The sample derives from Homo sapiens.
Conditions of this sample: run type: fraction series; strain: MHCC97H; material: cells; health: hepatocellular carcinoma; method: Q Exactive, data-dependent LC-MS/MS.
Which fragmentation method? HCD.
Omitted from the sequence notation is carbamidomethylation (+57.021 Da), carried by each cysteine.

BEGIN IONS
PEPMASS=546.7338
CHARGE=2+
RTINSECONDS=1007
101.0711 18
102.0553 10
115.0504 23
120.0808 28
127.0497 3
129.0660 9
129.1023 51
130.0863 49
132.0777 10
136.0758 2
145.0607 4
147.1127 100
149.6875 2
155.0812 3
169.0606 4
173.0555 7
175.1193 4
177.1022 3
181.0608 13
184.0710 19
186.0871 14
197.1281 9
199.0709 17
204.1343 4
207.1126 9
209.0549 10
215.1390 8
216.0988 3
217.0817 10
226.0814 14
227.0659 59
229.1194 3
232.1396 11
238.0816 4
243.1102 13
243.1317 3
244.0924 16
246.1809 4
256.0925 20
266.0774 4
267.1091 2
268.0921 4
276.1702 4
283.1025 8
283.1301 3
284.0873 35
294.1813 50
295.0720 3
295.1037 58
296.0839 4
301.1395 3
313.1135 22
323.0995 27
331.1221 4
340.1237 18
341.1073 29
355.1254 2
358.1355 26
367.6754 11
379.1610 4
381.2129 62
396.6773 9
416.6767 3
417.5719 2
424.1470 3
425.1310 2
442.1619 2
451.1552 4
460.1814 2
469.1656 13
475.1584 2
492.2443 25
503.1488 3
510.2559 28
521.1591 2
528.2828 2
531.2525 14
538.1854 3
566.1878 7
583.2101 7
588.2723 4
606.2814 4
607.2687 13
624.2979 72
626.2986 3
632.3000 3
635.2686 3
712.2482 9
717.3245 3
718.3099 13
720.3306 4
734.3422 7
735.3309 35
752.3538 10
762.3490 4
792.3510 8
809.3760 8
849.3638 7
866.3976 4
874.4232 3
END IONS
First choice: [-17.0265]-QDGGQNESFK (confident)
PTMs: cyclisation to pyroglutamate on the N-terminus; Calculated monoisotopic mass: 1091.4520 Da; Mass error: +1.0 ppm; Intensity explained: 76%; Bonds covered: 8 of 9; From protein: Probable ATP-dependent RNA helicase DDX46 (DDX46, Q7L014); Protein's organism: Homo sapiens; Observed mass: 1091.453 Da; Residues the ladder does not order: Q1-D2
Peak annotations: 147.1127: y1, 294.1813: y2, 381.2129: y3, 510.2559: y4, 624.2979: y5, 752.3538: y6, 809.3760: y7, 866.3976: y8, 227.0659: b2, 284.0873: b3, 341.1073: b4, 469.1656: b5, 583.2101: b6, 712.2482: b7, 129.1023: y1-18, 130.0863: y1-17, 276.1702: y2-18, 492.2443: y4-18, 606.2814: y5-18, 607.2687: y5-17, 734.3422: y6-18, 735.3309: y6-17, 367.6754: y6-18(2+), 792.3510: y7-17, 396.6773: y7-17(2+), 849.3638: y8-17, 209.0549: b2-18, 266.0774: b3-18, 323.0995: b4-18, 451.1552: b5-18, 566.1878: b6-17, 199.0709: a2, 256.0925: a3, 313.1135: a4, 115.0504: internal GG, 145.0607: internal DG-28, 173.0555: internal DG, 186.0871: internal GQ, 216.0988: internal NE-28, 217.0817: internal ES, 226.0814: internal NE-18, 243.1102: internal QN, 244.0924: internal NE, 331.1221: internal NES, 358.1355: internal DGGQ, 101.0711: immonium Q, 102.0553: immonium E, 120.0808: immonium F